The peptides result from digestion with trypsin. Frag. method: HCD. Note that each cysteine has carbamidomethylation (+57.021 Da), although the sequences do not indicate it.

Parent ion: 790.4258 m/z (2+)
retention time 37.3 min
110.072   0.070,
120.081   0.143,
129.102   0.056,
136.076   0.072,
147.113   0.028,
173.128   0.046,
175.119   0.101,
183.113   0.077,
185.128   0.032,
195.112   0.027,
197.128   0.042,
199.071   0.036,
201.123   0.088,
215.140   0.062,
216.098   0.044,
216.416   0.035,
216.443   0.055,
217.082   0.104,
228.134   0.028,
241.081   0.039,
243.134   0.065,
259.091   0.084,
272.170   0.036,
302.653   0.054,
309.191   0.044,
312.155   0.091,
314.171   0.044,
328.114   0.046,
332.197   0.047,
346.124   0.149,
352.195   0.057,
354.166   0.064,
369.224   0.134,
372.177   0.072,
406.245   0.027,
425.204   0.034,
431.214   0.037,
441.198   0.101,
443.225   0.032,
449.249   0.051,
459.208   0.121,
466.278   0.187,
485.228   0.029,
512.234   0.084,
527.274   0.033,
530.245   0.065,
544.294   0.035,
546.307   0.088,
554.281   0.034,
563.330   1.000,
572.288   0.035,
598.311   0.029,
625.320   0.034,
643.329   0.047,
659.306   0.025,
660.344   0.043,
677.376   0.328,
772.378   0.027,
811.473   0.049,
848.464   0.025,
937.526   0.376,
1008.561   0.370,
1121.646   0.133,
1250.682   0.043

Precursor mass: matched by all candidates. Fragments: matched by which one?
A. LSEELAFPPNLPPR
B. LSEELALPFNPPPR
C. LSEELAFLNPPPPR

C, peptide LSEELAFLNPPPPR. Totals of matched b and y ions: 11 for A, 12 for B and 14 for C.

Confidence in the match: near certain
Peak annotations: immonium F = 120.081, a2 = 173.128, y1 = 175.119, b2-H2O = 183.113, internal LA = 185.128, internal PP = 195.112, internal SE-H2O = 199.071, b2 = 201.123, internal EL-CO = 215.140, internal SE = 217.082, internal LN = 228.134, internal EE-H2O = 241.081, internal EL = 243.134, internal EE = 259.091, y2 = 272.170, b3-H2O = 312.155, internal ELA = 314.171, internal SEE-H2O = 328.114, internal LAF = 332.197, internal SEE = 346.124, y3-NH3 = 352.195, internal EEL-H2O = 354.166, y3 = 369.224, internal EEL = 372.177, a4 = 431.214, b4-H2O = 441.198, y4-NH3 = 449.249, b4 = 459.208, y4 = 466.278, a5 = 544.294, y5-NH3 = 546.307, b5-H2O = 554.281, y5 = 563.330, b5 = 572.288, b6-H2O = 625.320, b6 = 643.329, y6-NH3 = 660.344, y6 = 677.376, y8 = 937.526, y9 = 1008.561, y10 = 1121.646, y11 = 1250.682